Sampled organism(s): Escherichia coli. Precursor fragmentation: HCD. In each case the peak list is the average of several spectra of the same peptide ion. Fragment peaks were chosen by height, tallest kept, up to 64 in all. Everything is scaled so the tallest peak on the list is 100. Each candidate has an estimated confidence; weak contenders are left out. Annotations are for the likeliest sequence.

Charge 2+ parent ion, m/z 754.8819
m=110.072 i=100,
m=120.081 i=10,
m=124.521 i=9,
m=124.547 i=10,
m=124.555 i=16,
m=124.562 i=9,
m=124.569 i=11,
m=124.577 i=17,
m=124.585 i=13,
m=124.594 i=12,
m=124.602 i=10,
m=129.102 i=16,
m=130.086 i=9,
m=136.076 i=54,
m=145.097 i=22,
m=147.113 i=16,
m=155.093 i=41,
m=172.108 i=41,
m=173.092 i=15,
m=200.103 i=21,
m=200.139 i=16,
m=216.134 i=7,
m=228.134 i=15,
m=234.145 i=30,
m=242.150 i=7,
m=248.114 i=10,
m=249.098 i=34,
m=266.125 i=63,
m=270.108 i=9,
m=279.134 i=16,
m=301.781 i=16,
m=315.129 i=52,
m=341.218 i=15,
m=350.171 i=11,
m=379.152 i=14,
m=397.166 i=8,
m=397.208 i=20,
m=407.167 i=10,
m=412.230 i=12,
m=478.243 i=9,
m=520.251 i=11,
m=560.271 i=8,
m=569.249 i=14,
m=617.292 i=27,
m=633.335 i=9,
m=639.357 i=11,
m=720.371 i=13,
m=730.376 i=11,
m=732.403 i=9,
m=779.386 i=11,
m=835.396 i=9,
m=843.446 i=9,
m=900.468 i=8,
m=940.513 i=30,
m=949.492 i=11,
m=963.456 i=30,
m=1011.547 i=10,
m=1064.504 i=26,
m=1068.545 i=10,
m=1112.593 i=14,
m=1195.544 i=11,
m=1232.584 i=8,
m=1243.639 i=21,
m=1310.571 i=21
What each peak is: imm(H) at 110.072; y1-H2O at 129.102; y1-NH3 at 130.086; imm(Y) at 136.076; internal-TA-CO at 145.097; y1 at 147.113; internal-TA at 173.092; y2-H2O at 216.134; y2 at 234.145; b2-H2O at 248.114; b2-NH3 at 249.098; b2 at 266.125; b3-H2O at 379.152; b3 at 397.166; y3 at 397.208; y4 at 560.271; b5 at 569.249; y5 at 617.292; y6 at 730.376; b7 at 779.386; y8 at 940.513; b9 at 949.492; y9 at 1011.547; y11 at 1243.639
Putative IDs:
1. HQMTAPLIGYYSK 99%
Modifications: none; Molecular formula: C69H105N17O19S; Monoisotopic mass: 1507.7493 Da; Bond coverage: 10 of 12; From protein: Adenylate kinase (adk, P69441); Location: 172-184; Residues whose order the peaks leave open: H1-Q2, P6-L7